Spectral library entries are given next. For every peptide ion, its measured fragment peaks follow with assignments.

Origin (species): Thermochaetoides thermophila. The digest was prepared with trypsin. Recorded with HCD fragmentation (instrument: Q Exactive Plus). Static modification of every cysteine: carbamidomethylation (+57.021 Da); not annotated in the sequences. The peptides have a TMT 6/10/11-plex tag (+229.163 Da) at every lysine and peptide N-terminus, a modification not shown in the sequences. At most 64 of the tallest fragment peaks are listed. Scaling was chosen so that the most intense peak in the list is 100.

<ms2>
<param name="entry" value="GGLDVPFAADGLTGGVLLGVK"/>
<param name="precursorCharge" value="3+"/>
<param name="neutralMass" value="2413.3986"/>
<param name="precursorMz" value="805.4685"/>
<mz>671.391 532.364 376.275 645.448 758.532 572.323 915.514 986.551 1229.634 971.643 475.343 493.777 384.725 615.320 230.170 1072.690 1057.586 1172.611 502.228 458.258 559.249 914.621 316.165 722.386 529.297 779.406 1343.719 315.129 473.327 1342.719 699.426 248.180 742.392 883.542 120.080 770.906 110.071 741.893 769.509 287.171 245.128 216.097 857.603 770.397 173.463 173.472 713.381 671.862 136.075 531.360 541.389 670.388 442.321 887.520 217.133 755.374 643.397 244.092 315.165 369.176 768.446 428.249 311.170 751.399</mz>
<intensity>100 98 49 41 39 37 27 24 23 22 21 21 19 16 16 15 15 13 12 11 11 11 10 9 8 7 7 7 7 7 6 6 6 6 6 6 5 5 5 5 5 5 5 5 5 5 4 4 4 4 4 4 4 3 3 3 3 3 3 3 3 3 3 3</intensity>
<assignment>"b5" "y3" "y1" "y4" "y5" "b4" "b7" "b8" "b11" "y8" "y2" "" "" "" "intact tag" "y9" "b9" "b10" "int PFAAD" "" "int PFAADG" "y7" "int PFA" "" "" "" "b12 iso1" "int AADG" "" "b12" "" "" "" "" "immonium F" "" "" "" "" "" "int PF" "int TGG" "y6" "" "" "" "" "" "" "" "" "" "" "a7" "int PF-CO" "" "a5" "int ADG" "int TGGV" "" "b6" "" "" ""</assignment>
</ms2>
Certainty: very high, 99%

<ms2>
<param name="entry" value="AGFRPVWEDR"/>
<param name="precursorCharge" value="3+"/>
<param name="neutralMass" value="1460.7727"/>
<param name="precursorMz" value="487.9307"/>
<mz>175.119 801.388 653.335 605.267 652.829 290.145 644.334 586.824 331.202 505.296 572.826 652.329 230.170 644.377 358.228 704.336 112.087 522.320 159.091 508.305 317.204 169.133 493.290 608.345 120.081 110.071 115.086 158.092 840.491 616.812 419.188 473.328 477.302 1130.541 376.275 415.265 429.262 657.381 581.293 371.214 656.879 301.206 645.321 173.467 616.377 273.119 542.825 619.376 116.070 820.499 468.583 643.821 617.305 140.082 468.246 295.202 522.803 588.240 197.128 526.295 401.200 1015.511 248.180 617.017</mz>
<intensity>100 94 84 59 58 55 54 39 33 29 28 25 23 23 21 19 19 18 17 16 15 14 14 14 13 13 13 12 12 12 11 11 11 11 11 11 10 10 10 10 10 10 9 9 8 8 8 8 7 7 7 7 6 6 6 6 6 6 6 6 6 5 5 5</intensity>
<assignment>"y1" "y6" "" "y4" "" "y2" "b9^2+" "b8^2+" "b4^2+" "b3" "" "" "intact tag" "" "b2" "y5" "immonium R-NH3" "" "immonium W" "" "" "int PV-CO" "" "" "immonium F" "" "" "y1-NH3" "b6-NH3" "" "y3" "" "a3" "" "" "" "b6^2+" "" "y9^2+" "b5-NH3^2+" "" "b1" "" "" "" "y2-NH3" "" "" "" "" "" "" "" "" "" "" "" "y4-NH3" "int PV" "" "y6^2+" "" "" ""</assignment>
</ms2>
Certainty: very high, 99%

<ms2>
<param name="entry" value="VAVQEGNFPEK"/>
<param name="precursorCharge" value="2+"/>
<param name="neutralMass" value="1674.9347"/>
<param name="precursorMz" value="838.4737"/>
<mz>602.371 230.170 400.275 329.238 499.344 829.964 920.504 927.509 1074.577 376.275 756.445 627.402 1518.815 749.439 1347.710 1049.546 1177.603 666.357 301.243 996.492 836.462 829.471 1276.672 1281.587 1046.582 1160.580 863.483 304.165 1166.562 1517.814 813.468 1300.672 471.349 201.066 899.517 1446.780 728.450 779.442 1345.582 1394.676 446.272 1501.793 372.280 183.055 599.406 1079.528 146.060 601.369 175.119 173.463 246.156 1159.593 609.334 1031.535 176.159 188.159 1500.799 1230.556 248.180 505.317 141.102 175.156 1330.689 759.912</mz>
<intensity>100 67 56 49 47 47 40 40 37 37 32 32 31 30 29 28 26 26 25 22 21 17 16 16 14 12 11 11 10 10 10 10 9 9 8 8 8 7 7 7 6 6 6 6 5 5 5 5 5 5 4 4 4 4 4 4 4 3 3 3 3 3 3 3</intensity>
<assignment>"y3" "intact tag" "b2" "b1" "b3" "precursor-NH3^2+" "y6" "b7" "b8" "y1" "b5" "b4" "" "y4" "y10" "y7" "y8" "" "a1" "" "" "precursor-H2O^2+" "y9" "" "a8" "y8-NH3" "y5" "" "" "" "b6" "b10" "a3" "" "a7" "" "a5" "" "" "" "" "" "a2" "" "a4" "" "" "" "" "" "" "y8-H2O" "" "y7-H2O" "" "" "" "" "" "y2" "" "" "y10-NH3" ""</assignment>
</ms2>
Certainty: very high, 99%